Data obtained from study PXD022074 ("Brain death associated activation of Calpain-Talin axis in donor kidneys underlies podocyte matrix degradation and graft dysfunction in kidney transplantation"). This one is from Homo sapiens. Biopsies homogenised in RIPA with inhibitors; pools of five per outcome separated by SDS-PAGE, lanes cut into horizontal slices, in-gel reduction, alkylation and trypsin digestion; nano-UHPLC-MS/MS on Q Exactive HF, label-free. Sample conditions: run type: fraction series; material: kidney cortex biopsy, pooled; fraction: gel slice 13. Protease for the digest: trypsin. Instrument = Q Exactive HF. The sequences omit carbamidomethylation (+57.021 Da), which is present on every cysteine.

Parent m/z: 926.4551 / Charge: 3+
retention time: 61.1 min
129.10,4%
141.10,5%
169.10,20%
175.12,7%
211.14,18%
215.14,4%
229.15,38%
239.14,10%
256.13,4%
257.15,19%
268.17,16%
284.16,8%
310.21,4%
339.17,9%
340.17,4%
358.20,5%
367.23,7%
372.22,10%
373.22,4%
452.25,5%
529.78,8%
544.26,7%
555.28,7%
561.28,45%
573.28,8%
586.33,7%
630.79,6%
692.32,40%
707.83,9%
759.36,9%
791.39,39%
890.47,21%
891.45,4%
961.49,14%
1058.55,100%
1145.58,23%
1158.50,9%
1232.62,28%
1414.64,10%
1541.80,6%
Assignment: [Acetyl]-TITSQWKEEDATLSSPAVVMPTMGR
Certainty: probable, 85%
Not ruled out: none in contention
Modified residues: acetylation on the N-terminus
Elemental formula: C119H193N31O41S2
Calculated monoisotopic mass: 2776.3412 Da
Intensity explained: 85%
Protein's organism: Homo sapiens
Order taken from the database: T1-I2, S4-Q5, K7-D10, A11-L13, P21-G24
Peak assignments:
129.10,4% (none)
141.10,5% (internal PA-CO)
169.10,20% (internal PA)
175.12,7% (y1)
211.14,18% (none)
215.14,4% (internal IT)
229.15,38% (a2)
239.14,10% (b2-H2O)
256.13,4% (internal SPA)
257.15,19% (b2)
268.17,16% (internal PAV)
284.16,8% (none)
310.21,4% (none)
339.17,9% (none)
340.17,4% (none)
358.20,5% (b3)
367.23,7% (internal PAVV)
372.22,10% (none)
373.22,4% (none)
452.25,5% (none)
529.78,8% (y10^2+)
544.26,7% (y5-NH3)
555.28,7% (b5-H2O)
561.28,45% (y5)
573.28,8% (b5)
586.33,7% (none)
630.79,6% (b10^2+)
692.32,40% (y6)
707.83,9% (b12-H2O^2+)
759.36,9% (b6)
791.39,39% (y7)
890.47,21% (y8)
891.45,4% (none)
961.49,14% (y9)
1058.55,100% (y10)
1145.58,23% (y11)
1158.50,9% (none)
1232.62,28% (y12)
1414.64,10% (b12-H2O)
1541.80,6% (none)